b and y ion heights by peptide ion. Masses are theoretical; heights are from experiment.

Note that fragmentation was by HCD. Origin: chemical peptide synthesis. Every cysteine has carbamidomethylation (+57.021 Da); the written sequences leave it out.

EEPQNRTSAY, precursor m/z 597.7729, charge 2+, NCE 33
182.081 18 y(1)
253.118 8 y(2)
259.092 10 b(2)
299.153 1 y(5) 2+
420.204 1 y(7) 2+
441.198 1 y(4)
468.730 100 y(8) 2+
471.717 1 b(8) 2+
507.236 1 b(9) 2+
597.299 6 y(5)
711.342 22 y(6)
754.348 1 b(6)
839.401 17 y(7)
855.396 1 b(7)
936.453 62 y(8)
942.428 2 b(8)
1013.465 2 b(9)
1065.496 1 y(9)

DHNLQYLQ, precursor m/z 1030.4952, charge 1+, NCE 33
147.076 8 y(1)
253.093 88 b(2)
260.160 5 y(2)
367.136 100 b(3)
423.224 2 y(3)
480.220 58 b(4)
551.282 1 y(4)
608.279 49 b(5)
664.366 1 y(5)
771.342 28 b(6)
884.426 8 b(7)
915.468 1 y(7)

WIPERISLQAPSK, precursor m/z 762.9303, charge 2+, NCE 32
147.113 21 y(1)
234.145 13 y(2)
300.171 14 b(2)
331.198 76 y(3)
402.235 24 y(4)
500.301 3 y(9) 2+
530.293 2 y(5)
597.835 2 b(10) 2+
613.349 100 y(11) 2+
643.377 2 y(6)
669.891 7 y(12) 2+
682.367 4 b(5)
795.451 1 b(6)
843.493 2 y(8)
882.483 3 b(7)
995.567 6 b(8)
999.595 2 y(9)
1123.626 21 b(9)
1128.637 2 y(10)
1194.663 46 b(10)
1225.690 90 y(11)
1338.774 2 y(12)

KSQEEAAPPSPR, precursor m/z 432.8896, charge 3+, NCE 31
175.119 7 y(1)
216.134 2 b(2)
228.632 11 y(4) 2+
272.172 5 y(2)
277.158 81 y(5) 2+
301.643 4 b(5) 2+
312.677 1 y(6) 2+
337.161 2 b(6) 2+
344.193 2 b(3)
359.204 7 y(3)
456.257 100 y(4)
473.235 6 b(4)
553.309 80 y(5)
602.278 21 b(5)
624.346 4 y(6)
673.315 34 b(6)
695.383 1 y(7)
744.352 27 b(7)

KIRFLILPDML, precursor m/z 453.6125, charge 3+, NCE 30
132.102 89 y(1)
242.186 5 b(2)
263.142 11 y(2)
329.724 2 b(5) 2+
386.266 18 b(6) 2+
442.808 68 b(7) 2+
491.334 4 b(8) 2+
548.847 100 b(9) 2+
614.368 12 b(10) 2+
658.440 5 b(5)
771.524 28 b(6)
884.608 39 b(7)
1096.688 23 b(9)

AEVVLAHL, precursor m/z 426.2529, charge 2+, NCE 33
132.102 6 y(1)
201.087 91 b(2)
269.161 100 y(2)
276.679 2 y(5) 2+
300.155 12 b(3)
326.213 1 y(6) 2+
340.198 43 y(3)
399.224 1 b(4)
453.282 40 y(4)
512.308 1 b(5)
552.350 35 y(5)
651.419 21 y(6)
780.461 2 y(7)

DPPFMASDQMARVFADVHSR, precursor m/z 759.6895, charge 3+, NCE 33
175.119 10 y(1)
213.087 22 b(2)
310.140 9 b(3)
399.210 1 y(3)
457.208 5 b(4)
498.278 30 y(4)
588.249 2 b(5)
613.305 1 y(5)
659.286 2 b(6)
684.342 4 y(6)
708.862 22 y(12) 2+
766.375 5 y(13) 2+
809.891 20 y(14) 2+
831.411 2 y(7)
845.410 33 y(15) 2+
910.930 42 y(16) 2+
930.479 2 y(8)
984.464 37 y(17) 2+
1032.991 100 y(18) 2+